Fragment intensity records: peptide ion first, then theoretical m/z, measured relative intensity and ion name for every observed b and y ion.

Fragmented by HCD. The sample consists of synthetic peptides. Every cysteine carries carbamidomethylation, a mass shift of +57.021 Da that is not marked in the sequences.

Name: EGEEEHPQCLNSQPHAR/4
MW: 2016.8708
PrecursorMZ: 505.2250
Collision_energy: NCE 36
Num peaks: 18
175.119 11 y1
187.071 6 b2
192.111 2 y3(2+)
240.638 14 y4(2+)
246.156 8 y2
348.183 2 y6(2+)
383.215 10 y3
405.204 2 y7(2+)
436.547 1 y11(3+)
461.746 1 y8(2+)
480.268 100 y4
541.762 2 y9(2+)
608.326 6 y5
654.317 8 y11(2+)
695.358 16 y6
809.401 11 y7
922.485 4 y8
1082.516 4 y9

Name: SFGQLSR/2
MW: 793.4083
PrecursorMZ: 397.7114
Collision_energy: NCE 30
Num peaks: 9
175.119 9 y1
235.108 10 b2
262.151 6 y2
292.129 1 b3
354.195 1 y6(2+)
375.235 11 y3
503.294 8 y4
560.315 100 y5
707.383 3 y6

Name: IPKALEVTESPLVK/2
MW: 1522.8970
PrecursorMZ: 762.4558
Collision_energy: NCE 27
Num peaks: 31
147.113 8 y1
211.144 9 b2
246.181 7 y2
339.239 14 b3
359.265 1 y3
410.276 19 b4
456.318 12 y4
523.360 15 b5
534.800 1 b10(2+)
543.350 12 y5
583.327 4 b11(2+)
639.869 4 b12(2+)
652.403 12 b6
657.387 47 y12(2+)
672.393 6 y6
689.403 4 b13(2+)
705.914 100 y13(2+)
751.471 14 b7
773.440 21 y7
852.519 4 b8
872.509 17 y8
981.562 6 b9
1001.551 24 y9
1068.594 8 b10
1114.635 21 y10
1165.646 1 b11
1185.672 26 y11
1278.730 5 b12
1313.767 11 y12
1377.799 4 b13
1410.820 2 y13

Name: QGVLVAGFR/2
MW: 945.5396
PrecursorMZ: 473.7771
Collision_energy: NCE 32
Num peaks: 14
175.119 11 y1
186.087 15 b2
275.161 1 y5(2+)
285.156 24 b3
322.187 2 y2
331.703 1 y6(2+)
379.209 22 y3
398.240 2 b4
450.246 100 y4
549.314 75 y5
662.398 70 y6
761.467 24 y7
772.435 1 b8
818.488 17 y8

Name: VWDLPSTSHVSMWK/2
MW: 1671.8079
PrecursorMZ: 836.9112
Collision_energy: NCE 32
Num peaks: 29
147.113 4 y1
286.155 29 b2
333.192 7 y2
401.182 100 b3
464.233 3 y3
488.239 1 y8(2+)
512.248 2 b9(2+)
514.266 3 b4
531.755 2 y9(2+)
551.265 13 y4
580.282 21 y10(2+)
605.299 1 b11(2+)
611.319 1 b5
636.824 6 y11(2+)
650.333 7 y5
694.337 1 y12(2+)
787.377 8 y13(2+)
787.392 8 y6
874.424 6 y7
975.472 4 y8
1023.489 2 b9
1062.504 9 y9
1122.558 1 b10
1159.556 86 y10
1209.590 1 b11
1272.641 8 y11
1340.630 1 b12
1387.667 16 y12
1573.747 1 y13

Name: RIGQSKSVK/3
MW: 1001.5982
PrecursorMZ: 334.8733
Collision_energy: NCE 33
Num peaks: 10
147.113 100 y1
246.181 15 y2
270.192 32 b2
327.214 65 b3
333.213 24 y3
379.219 28 b7(2+)
455.272 32 b4
542.305 30 b5
548.340 6 y5
670.399 12 b6

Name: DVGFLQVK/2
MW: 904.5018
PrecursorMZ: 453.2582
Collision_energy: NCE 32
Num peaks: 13
147.113 7 y1
215.103 31 b2
246.181 17 y2
272.124 10 b3
317.700 1 y5(2+)
374.240 13 y3
395.745 1 y7(2+)
419.193 1 b4
487.324 24 y4
532.277 1 b5
634.392 9 y5
691.414 100 y6
790.482 1 y7

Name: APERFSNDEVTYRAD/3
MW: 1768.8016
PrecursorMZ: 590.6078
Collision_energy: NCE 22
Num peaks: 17
134.045 7 y1
169.097 4 b2
313.151 13 y5(2+)
362.685 12 y6(2+)
454.241 10 b4
459.209 26 b8(2+)
523.731 80 b9(2+)
573.265 56 b10(2+)
623.789 9 b11(2+)
625.294 100 y5
724.362 43 y6
736.842 7 y12(2+)
801.363 16 y13(2+)
802.384 8 b7
849.890 8 y14(2+)
853.405 12 y7
1046.454 18 b9

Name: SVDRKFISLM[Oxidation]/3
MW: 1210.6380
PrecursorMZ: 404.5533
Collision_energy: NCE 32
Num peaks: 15
166.053 100 y1
187.108 28 b2
279.137 7 y2
302.135 5 b3
366.169 2 y3
367.203 9 b6(2+)
458.236 10 b4
467.261 11 b8(2+)
513.276 2 y8(2+)
523.803 5 b9(2+)
562.810 2 y9(2+)
586.331 16 b5
733.399 14 b6
846.483 11 b7
933.515 12 b8

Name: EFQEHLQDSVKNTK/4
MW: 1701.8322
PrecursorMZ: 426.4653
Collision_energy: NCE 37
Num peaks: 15
147.113 51 y1
248.160 42 y2
295.187 8 y5(2+)
338.703 44 y6(2+)
362.203 87 y3
390.547 25 y10(3+)
396.217 7 y7(2+)
460.246 8 y8(2+)
490.298 100 y4
516.788 23 y9(2+)
585.317 9 y10(2+)
589.367 31 y5
676.399 28 y6
791.426 37 y7
919.484 11 y8

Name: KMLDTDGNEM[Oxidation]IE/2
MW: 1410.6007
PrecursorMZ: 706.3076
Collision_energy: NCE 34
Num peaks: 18
148.060 73 y1
260.143 14 b2
261.145 99 y2
352.668 4 b6(2+)
373.227 36 b3
381.179 5 b7(2+)
408.180 15 y3
438.200 8 b8(2+)
488.254 44 b4
502.721 41 b9(2+)
576.239 11 b10(2+)
589.301 16 b5
704.328 40 b6
761.350 23 b7
875.393 78 b8
1004.435 100 b9
1151.471 50 b10
1152.473 18 y10

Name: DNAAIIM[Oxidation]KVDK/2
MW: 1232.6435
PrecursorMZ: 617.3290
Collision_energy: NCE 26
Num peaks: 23
147.113 28 y1
230.077 88 b2
262.140 32 y2
301.114 100 b3
361.208 11 y3
372.151 97 b4
375.215 2 y6(2+)
431.757 5 y7(2+)
467.276 22 y8(2+)
485.235 34 b5
489.303 12 y4
502.794 48 y9(2+)
559.816 39 y10(2+)
598.320 6 b6
636.339 28 y5
745.355 4 b7
749.423 99 y6
862.507 80 y7
873.450 3 b8
933.544 71 y8
972.518 15 b9
1004.581 22 y9
1087.545 14 b10

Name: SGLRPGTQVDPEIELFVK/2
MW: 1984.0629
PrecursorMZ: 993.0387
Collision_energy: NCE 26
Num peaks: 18
147.113 9 y1
246.181 17 y2
393.250 14 y3
506.334 16 y4
619.312 7 b12(2+)
675.854 12 b13(2+)
740.376 61 b14(2+)
796.918 38 b15(2+)
797.426 23 b8
870.452 29 b16(2+)
919.986 22 b17(2+)
974.556 67 y8
1011.522 100 b10
1089.583 55 y9
1237.617 8 b12
1479.744 20 b14
1592.828 11 b15
1739.896 7 b16